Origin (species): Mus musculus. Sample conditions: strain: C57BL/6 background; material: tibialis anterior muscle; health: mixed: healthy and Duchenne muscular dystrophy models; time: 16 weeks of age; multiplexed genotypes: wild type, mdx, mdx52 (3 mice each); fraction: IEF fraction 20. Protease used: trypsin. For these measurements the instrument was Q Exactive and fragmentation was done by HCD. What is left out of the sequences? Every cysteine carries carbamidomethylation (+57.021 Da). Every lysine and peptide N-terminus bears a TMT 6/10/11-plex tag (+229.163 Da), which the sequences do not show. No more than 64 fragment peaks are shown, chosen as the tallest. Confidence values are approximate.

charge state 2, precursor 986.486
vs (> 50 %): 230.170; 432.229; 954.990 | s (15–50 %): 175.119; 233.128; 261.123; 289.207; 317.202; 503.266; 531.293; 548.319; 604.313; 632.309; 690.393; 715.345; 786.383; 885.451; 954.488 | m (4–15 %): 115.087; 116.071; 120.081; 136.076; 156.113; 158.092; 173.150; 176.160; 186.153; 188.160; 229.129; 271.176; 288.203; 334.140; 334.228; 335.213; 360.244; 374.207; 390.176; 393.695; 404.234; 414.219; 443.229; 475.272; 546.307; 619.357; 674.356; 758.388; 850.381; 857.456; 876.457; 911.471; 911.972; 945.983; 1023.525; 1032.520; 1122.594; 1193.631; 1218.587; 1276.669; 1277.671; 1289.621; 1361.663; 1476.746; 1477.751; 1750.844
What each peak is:
432.229,b(2)
954.990,precursor-CH4SO++ 13C
230.170,intact tag
632.309,b(4)
175.119,y(1)
954.488,precursor-CH4SO++
786.383,b(6)-CH4SO
503.266,b(3)
885.451,b(7)-CH4SO
690.393,y(6)
604.313,a(4)
261.123,PY internal
715.345,b(5)-CH4SO
531.293,y(4)-NH3
233.128,PY-CO internal
548.319,y(4)
317.202,b(1)
289.207,a(1)
1023.525,y(9)
876.457,y(8)
120.081,immonium F
1477.751,y(14)-CH4SO 13C
1476.746,y(14)-CH4SO
1277.671,y(12)-CH4SO 13C
1276.669,y(12)-CH4SO
1193.631,y(11)
158.092,y(1)-NH3
271.176,y(2)-NH3
619.357,y(5)
475.272,a(3)
136.076,immonium Y
374.207,PYL internal
404.234,a(2)
1032.520,b(8)-CH4SO
1122.594,y(10)
414.219,b(2)-H2O
334.140,FGE internal
850.381,b(6)
1289.621,b(11)-CH4SO
1218.587,b(10)-CH4SO
288.203,y(2)
Best candidate: SDAEM[+15.9949]AVFGEAAPYLR (confidence 0.99)
Mods: oxidation on M5 | Elemental formula: C84[13C]4H135N20[15N]O28S | Intensity explained: 86%